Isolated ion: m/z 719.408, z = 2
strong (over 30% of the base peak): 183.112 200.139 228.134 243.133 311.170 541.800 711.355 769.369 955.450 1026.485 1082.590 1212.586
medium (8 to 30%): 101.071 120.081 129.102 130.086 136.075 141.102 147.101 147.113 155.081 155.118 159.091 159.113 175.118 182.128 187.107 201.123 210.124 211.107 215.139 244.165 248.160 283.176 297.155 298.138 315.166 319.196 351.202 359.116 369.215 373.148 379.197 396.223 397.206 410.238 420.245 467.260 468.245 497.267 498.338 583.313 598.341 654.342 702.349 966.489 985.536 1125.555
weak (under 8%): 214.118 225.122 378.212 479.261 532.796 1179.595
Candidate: ELLPGSSGQAPIIR
How sure: probable
Calculated monoisotopic mass: 1436.7987 Da
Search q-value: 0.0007
Precursor neutral mass: 1436.801 Da
Order not fixed by the main ion series: E1-L2, G5-A10, P11-I13
Assignments: 101.07 = immonium Q; 175.12 = y_1; 215.14 = a_2; 225.12 = b_2-H2O; 243.13 = b_2; 369.22 = y_7-NH3²⁺; 498.34 = y_4; 532.80 = y_11-H2O²⁺; 541.80 = y_11²⁺; 598.34 = y_12²⁺; 985.54 = y_10; 1082.59 = y_11
Probable co-eluting peptide: QVSVAWDAYTATK, 2+, precursor 720.36. Ions: 147.11 = y_1; 228.13 = b_2; 248.16 = y_2; 315.17 = b_3; 319.20 = y_3; 420.25 = y_4; 654.34 = y_6; 769.37 = y_7; 955.45 = y_8; 1026.49 = y_9; 1125.56 = y_10; 1212.59 = y_11

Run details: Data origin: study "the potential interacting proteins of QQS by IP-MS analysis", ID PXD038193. The sample was taken from Arabidopsis thaliana. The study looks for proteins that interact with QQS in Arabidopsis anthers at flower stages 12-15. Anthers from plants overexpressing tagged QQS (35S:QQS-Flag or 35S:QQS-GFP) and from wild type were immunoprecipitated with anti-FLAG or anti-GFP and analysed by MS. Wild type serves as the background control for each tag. Recorded for this sample: material: anthers; time: flower stage 12-15; genotype: QQS overexpression (35S:QQS-GFP); extract: anti-GFP immunoprecipitation. Protease used: trypsin. The peptide ions were fragmented by HCD; the mass spectrometer was LTQ.